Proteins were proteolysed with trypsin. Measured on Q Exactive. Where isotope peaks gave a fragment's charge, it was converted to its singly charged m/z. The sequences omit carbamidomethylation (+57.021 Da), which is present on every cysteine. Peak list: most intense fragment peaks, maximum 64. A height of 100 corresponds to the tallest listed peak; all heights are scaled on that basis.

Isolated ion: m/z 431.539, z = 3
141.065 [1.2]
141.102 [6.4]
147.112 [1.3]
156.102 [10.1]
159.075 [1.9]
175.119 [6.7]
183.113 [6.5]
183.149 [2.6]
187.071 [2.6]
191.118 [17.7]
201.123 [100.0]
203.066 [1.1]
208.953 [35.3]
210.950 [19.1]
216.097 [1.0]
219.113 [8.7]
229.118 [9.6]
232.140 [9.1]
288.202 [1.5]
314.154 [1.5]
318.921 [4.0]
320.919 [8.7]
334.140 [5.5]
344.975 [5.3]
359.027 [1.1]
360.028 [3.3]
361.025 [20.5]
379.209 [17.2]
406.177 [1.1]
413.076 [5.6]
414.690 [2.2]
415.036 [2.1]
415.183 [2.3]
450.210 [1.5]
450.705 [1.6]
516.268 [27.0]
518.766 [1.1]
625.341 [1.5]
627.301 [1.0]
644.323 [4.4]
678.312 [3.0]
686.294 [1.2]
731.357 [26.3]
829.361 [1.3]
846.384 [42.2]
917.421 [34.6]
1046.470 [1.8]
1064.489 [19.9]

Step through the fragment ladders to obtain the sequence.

Charge 3+ and m/z 431.539 put the neutral mass of the precursor at 1291.595 Da.

y ions read from the C-terminal end; the starting point is water plus a proton (19.018):
y1 175.119: +156.101 = R
y2 232.140: +57.021 = G
y3 379.209: +147.069 = F
y4 516.268: +137.059 = H
y5 644.323: +128.055 = Q
y6 731.357: +87.034 = S
y7 846.384: +115.027 = D
y8 917.421: +71.037 = A
y9 1064.489: +147.068 = F
Last y ion to whole peptide (MH+): 228.11 = possibly D + L/I, or E + V

From these steps alone: [gap 228.11]FADSQHFGR.

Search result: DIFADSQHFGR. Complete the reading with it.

DI accounts for the 228.11 gap (calc. 228.111).
Whole peptide: calculated 1291.595 Da, measured 1291.595.

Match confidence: very high, 99%
Fragment matches:
ion	m/z
y1	175.12
y2	232.14
y3	379.21
y4	516.27
y5	644.32
y6	731.36
y7	846.38
y8	917.42
y9	1064.49
b2	229.12
y5-NH3	627.30
y5-NH3++	314.15
y7-NH3	829.36
y7-H2O++	414.69
y7-NH3++	415.18
y8-H2O++	450.21
y8-NH3++	450.71
y9-H2O	1046.47
a2	201.12
int. AD-CO	159.08
int. AD	187.07
int. FA-CO	191.12
int. DS	203.07
int. SQ	216.10
int. FA	219.11
int. FAD	334.14